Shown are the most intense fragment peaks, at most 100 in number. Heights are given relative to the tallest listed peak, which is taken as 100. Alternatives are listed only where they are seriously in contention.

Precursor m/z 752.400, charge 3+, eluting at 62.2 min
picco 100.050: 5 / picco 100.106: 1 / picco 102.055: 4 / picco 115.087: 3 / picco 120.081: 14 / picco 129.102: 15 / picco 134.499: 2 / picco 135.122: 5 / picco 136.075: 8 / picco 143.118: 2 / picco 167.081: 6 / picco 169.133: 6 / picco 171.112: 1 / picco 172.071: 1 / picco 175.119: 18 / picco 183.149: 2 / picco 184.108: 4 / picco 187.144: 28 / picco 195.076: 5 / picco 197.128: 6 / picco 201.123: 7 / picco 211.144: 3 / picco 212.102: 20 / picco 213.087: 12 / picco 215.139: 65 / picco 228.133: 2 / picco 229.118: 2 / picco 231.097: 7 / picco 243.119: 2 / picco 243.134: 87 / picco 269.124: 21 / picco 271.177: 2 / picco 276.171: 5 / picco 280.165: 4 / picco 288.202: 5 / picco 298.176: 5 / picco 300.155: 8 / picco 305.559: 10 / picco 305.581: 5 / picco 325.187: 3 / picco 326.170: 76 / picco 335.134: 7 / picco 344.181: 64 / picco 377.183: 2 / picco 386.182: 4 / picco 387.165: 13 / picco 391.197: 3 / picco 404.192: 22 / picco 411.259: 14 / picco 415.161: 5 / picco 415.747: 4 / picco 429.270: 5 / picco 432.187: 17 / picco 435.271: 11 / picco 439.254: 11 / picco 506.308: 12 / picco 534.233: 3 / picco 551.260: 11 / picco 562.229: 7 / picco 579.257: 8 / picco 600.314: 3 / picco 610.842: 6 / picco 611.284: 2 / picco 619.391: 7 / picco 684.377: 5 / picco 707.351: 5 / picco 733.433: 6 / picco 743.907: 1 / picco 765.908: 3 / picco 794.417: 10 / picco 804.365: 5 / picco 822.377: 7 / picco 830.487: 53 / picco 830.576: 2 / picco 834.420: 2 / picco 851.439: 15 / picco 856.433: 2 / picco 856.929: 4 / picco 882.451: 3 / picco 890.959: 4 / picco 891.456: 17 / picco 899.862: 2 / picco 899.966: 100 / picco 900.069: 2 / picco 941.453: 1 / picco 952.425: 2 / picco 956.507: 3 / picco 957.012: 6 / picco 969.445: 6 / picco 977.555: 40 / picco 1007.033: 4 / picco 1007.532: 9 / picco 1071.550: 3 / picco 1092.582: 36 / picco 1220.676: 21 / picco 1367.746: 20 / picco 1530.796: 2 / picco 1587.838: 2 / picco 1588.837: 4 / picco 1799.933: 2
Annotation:
| m/z | ion |
|---|---|
| 175.119 | y1 +R |
| 288.202 | y2 +I |
| 435.271 | y3 +F |
| 506.308 | y4 +A |
| 619.391 | y5 +L |
| 733.433 | y6 +N |
| 830.487 | y7 +P |
| 415.747 | y7^2 |
| 977.555 | y8 +F |
| 1092.582 | y9 +D |
| 1220.676 | y10 +K |
| 610.842 | y10^2 |
| 1367.746 | y11 +F |
| 684.377 | y11^2 |
| 1530.796 | y12 +Y |
| 765.908 | y12^2 |
| 1587.838 | y13 +G |
| 794.417 | y13^2 |
| 851.439 | y14^2 +N |
| 899.966 | y15^2 +P |
| 956.507 | y16^2 +I |
| 1007.033 | y17^2 +T |
| 1071.550 | y18^2 +E |
| 243.134 | b2 +IE |
| 344.181 | b3 +T |
| 271.177 | y2-NH3 |
| 890.959 | y15-H2O^2 |
| 891.456 | y15-NH3^2 |
| 326.170 | b3-H2O |
| 439.254 | b4-H2O |
| 215.139 | a2 |
| 172.071 | internal-NG |
| 183.149 | internal-IP-CO |
| 184.108 | internal-PN-CO |
| 211.144 | internal-IP |
| 212.102 | internal-PN |
| 213.087 | internal-ET-H2O |
| 228.133 | internal-NL |
| 231.097 | internal-ET |
| 269.124 | internal-PNG |
| 276.171 | internal-FK |
| 325.187 | internal-IPN |
| 335.134 | internal-NGY |
| 391.197 | internal-FKD |
| 432.187 | internal-PNGY |
| 579.257 | internal-PNGYF |
| 707.351 | internal-PNGYFK |
| 102.055 | imm E |
| 120.081 | imm F |
| 136.075 | imm Y |
| 957.012 | y16^2 13C |
| 1007.532 | y17^2 13C |
| 1588.837 | y13 13C |
Ranking:
1) IETIPNGYFKDFPNLAFIR (prob. 99%)
Mods: none
Molecular formula: C108H159N25O28
Monoisotopic mass: 2254.1786 Da
Backbone bonds with an ion: 18 of 18
Source protein: Prolargin (Prelp, Q9JK53)
Location: 250-268
Stretches of unproven order: none

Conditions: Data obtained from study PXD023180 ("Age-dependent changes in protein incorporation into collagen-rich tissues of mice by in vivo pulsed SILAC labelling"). The sample was prepared from Mus musculus. Conditions of this sample: treatment: pulsed SILAC heavy lysine diet. The peptides come from proteins digested with trypsin. Fragmentation by HCD.